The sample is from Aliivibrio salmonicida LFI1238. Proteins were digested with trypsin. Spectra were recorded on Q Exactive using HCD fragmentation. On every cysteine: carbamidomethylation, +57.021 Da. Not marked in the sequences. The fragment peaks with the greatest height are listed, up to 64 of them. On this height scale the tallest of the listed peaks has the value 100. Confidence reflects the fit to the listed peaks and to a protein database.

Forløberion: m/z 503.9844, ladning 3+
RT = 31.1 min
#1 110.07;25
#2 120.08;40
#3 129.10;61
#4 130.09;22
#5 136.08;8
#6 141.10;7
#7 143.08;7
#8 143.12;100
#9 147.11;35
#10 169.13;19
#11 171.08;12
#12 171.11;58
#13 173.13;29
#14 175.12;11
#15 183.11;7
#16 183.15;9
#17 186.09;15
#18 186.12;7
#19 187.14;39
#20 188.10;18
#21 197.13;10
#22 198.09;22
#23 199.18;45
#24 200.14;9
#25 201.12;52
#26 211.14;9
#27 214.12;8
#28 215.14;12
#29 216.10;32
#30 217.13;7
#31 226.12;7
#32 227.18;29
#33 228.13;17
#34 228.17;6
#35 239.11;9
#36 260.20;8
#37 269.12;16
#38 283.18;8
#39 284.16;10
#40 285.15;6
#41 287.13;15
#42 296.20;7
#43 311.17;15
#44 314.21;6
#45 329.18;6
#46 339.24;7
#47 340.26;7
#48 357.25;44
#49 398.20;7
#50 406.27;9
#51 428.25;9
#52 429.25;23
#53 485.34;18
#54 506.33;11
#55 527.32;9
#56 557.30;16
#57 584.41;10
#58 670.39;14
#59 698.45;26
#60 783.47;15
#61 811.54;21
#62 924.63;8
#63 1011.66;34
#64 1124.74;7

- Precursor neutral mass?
  M = (m/z − 1.00728) × 3 = 1508.931 Da.

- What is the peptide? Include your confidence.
  VANTISLINVKPLK (prob. 99%)

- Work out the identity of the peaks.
  143.12 -> a2, 129.10 -> y1-H2O, 171.11 -> b2, 357.25 -> y3, 147.11 -> y1, 1011.66 -> y9, 698.45 -> y6, 130.09 -> y1-NH3, 811.54 -> y7, 485.34 -> y4, 269.12 -> int ANT-H2O, 311.17 -> int NTI-H2O, 287.13 -> int ANT, 506.33 -> y9++, 584.41 -> y5, 406.27 -> y7++, 428.25 -> int SLIN, 924.63 -> y8, 260.20 -> y2, 339.24 -> y3-H2O, 1124.74 -> y10, 296.20 -> int ISL-H2O, 285.15 -> b3, 314.21 -> int ISL, 329.18 -> int NTI

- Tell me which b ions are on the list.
  b2 and b3.